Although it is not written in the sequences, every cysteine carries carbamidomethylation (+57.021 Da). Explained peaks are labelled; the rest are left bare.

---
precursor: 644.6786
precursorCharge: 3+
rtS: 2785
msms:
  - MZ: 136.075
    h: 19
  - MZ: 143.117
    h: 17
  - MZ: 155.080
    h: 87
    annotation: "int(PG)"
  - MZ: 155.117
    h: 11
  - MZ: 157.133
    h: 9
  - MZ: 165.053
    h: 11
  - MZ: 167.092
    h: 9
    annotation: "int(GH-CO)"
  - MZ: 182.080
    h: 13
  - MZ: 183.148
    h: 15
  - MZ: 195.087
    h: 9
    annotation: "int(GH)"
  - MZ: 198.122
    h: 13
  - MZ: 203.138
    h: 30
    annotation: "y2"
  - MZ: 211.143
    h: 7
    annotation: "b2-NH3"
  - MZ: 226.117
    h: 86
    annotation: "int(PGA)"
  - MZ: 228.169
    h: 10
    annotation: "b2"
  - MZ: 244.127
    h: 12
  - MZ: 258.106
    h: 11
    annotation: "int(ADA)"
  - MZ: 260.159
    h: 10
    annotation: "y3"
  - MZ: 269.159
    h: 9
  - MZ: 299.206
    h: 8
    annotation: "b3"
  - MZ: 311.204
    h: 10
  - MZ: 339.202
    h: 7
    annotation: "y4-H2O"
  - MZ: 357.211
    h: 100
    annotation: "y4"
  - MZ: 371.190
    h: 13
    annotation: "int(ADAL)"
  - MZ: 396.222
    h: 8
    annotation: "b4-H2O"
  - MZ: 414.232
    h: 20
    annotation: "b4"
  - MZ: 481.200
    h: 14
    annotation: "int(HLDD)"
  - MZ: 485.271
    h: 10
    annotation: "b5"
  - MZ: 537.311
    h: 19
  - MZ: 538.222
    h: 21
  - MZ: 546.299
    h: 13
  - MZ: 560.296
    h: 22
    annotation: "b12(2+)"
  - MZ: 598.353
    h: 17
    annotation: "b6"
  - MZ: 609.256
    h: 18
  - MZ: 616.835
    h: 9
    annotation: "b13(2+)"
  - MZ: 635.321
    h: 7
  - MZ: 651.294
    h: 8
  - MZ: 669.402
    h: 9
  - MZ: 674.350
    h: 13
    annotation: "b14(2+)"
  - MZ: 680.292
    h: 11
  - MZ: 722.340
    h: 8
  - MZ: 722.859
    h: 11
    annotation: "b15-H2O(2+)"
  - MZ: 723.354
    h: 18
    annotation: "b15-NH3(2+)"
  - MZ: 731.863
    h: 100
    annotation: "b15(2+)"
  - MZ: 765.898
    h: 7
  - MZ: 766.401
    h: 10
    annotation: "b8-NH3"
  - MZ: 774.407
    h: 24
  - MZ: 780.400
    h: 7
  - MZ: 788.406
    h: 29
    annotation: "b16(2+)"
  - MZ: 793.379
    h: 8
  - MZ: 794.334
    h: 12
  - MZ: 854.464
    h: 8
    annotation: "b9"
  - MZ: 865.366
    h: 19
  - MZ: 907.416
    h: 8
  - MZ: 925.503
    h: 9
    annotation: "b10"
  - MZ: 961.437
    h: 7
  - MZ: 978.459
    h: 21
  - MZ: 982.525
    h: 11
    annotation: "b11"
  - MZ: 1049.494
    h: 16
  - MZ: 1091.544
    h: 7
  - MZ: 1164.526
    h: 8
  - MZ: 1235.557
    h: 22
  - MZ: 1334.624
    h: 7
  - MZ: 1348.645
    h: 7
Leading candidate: KVADALANAAGHLDDLPGAL
Assignment confidence: very high
Mods: none
Molecular formula: C84H138N24O28
Monoisotopic mass: 1931.0112 Da
Explained intensity: 61%
Bond coverage: 15 of 19
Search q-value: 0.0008
Observed mass: 1931.014 Da
Peptide ends: one end was not made by the enzyme
Order not shown by the fragments: K1-V2, A7-A9, A19-L20

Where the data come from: Digestion of the proteins employed trypsin. Note that fragmentation was by HCD.